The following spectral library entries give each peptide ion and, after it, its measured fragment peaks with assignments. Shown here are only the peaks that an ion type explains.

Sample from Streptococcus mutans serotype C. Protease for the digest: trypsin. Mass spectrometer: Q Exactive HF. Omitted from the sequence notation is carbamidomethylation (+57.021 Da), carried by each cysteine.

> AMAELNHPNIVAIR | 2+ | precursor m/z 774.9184
110.072;150[immonium H] 175.118;331[y1] 203.085;192[b2] 274.123;67[b3] 359.235;47[y3]
403.163;49[b4] 460.286;222[y8^2] 673.871;50[y12^2] 766.399;120[precursor-17^2] 767.348;130[b7]
782.487;999[y7] 919.552;277[y8] 1346.734;53[y12]
Match confidence: high